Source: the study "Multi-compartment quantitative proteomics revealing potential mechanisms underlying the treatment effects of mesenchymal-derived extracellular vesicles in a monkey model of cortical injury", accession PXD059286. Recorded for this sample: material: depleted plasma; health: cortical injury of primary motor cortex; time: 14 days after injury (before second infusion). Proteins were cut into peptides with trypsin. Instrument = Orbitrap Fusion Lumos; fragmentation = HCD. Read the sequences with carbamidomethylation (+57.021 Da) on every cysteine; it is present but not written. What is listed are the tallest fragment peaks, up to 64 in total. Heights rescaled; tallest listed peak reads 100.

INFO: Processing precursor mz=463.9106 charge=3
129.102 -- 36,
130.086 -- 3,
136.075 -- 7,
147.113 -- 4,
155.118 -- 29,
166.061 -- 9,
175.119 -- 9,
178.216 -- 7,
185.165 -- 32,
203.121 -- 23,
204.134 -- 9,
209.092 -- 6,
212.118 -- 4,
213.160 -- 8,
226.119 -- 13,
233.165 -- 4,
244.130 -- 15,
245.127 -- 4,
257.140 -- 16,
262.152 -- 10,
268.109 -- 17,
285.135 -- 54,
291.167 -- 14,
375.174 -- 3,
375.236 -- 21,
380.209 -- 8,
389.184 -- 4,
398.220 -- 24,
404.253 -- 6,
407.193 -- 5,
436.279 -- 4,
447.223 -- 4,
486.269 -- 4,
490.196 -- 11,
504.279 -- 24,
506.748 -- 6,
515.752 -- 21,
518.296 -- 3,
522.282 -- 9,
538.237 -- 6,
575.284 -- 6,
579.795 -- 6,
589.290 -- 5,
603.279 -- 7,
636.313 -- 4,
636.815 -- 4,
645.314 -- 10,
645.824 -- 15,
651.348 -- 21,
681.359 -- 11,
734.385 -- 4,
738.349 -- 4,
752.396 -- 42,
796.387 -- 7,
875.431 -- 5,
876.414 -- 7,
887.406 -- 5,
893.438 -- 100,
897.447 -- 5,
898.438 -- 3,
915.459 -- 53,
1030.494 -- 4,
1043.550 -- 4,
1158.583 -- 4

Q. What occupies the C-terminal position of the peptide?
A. That is lysine (K).

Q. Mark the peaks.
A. y1 (147.113); y2 (204.134); y3 (291.167); y4 (404.253); y5 (518.296); y6 (681.359); y7 (796.387); y8 (893.438); y8^2 (447.223); y9 (1030.494); y9^2 (515.752); y10^2 (589.290); y11^2 (645.824); b2 (213.160); y1-H2O (129.102); y1-NH3 (130.086); y8-H2O (875.431); y8-NH3 (876.414); y9-H2O^2 (506.748); y11-H2O^2 (636.815); a2 (185.165); LFH internal (398.220); PDYN internal (490.196); PDYNI internal (603.279); imm. Y (136.075)

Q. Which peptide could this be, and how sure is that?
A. VLFHPDYNISGK - firm
Another precursor seems to contribute: VMDKYTFELSR/3 at m/z 463.57, with y1 (175.119); y2 (262.152); y3 (375.236); y4 (504.279); y5 (651.348); b6 (738.349); y6 (752.396); y7 (915.459); y8 (1043.550); y9 (1158.583)